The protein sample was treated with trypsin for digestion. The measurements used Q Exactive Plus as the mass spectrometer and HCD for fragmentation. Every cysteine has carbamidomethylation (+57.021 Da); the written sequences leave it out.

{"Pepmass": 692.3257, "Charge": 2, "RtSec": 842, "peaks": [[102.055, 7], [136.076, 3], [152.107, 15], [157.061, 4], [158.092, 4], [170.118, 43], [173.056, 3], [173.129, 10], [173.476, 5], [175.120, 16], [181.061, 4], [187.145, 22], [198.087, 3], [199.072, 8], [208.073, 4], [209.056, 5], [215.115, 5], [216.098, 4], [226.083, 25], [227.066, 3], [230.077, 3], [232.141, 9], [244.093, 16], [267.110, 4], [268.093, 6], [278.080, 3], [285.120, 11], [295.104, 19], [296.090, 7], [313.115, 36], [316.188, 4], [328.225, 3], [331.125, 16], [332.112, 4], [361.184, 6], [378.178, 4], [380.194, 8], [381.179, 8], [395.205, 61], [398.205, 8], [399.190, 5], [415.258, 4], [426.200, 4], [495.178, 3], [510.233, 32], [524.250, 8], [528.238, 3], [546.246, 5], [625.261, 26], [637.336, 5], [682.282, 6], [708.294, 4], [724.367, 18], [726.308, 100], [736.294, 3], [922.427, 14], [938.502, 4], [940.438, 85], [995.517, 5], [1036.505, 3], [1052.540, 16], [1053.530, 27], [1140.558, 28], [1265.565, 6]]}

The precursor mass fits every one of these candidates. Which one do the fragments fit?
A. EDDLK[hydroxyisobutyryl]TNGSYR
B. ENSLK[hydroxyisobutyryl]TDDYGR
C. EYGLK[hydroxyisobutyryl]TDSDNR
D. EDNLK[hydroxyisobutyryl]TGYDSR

Candidate B.

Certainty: 90%
Ions assigned: 175.12 is y1; 232.14 is y2; 395.21 is y3; 510.23 is y4; 625.26 is y5; 726.31 is y6; 940.44 is y7; 1053.53 is y8; 1140.56 is y9; 244.09 is b2; 331.13 is b3; 380.19 is b6 2+; 158.09 is y1-NH3; 215.12 is y2-NH3; 378.18 is y3-NH3; 708.29 is y6-H2O; 922.43 is y7-H2O; 1036.51 is y8-NH3; 226.08 is b2-H2O; 227.07 is b2-NH3; 313.12 is b3-H2O; 426.20 is b4-H2O; 102.06 is a1; 216.10 is a2; 316.19 is int K[hydroxyisobutyryl]T; 328.23 is int LK[hydroxyisobutyryl]; 332.11 is int TDD; 415.26 is int SLK[hydroxyisobutyryl]; 495.18 is int TDDY; 546.25 is int K[hydroxyisobutyryl]TDD; 136.08 is immonium Y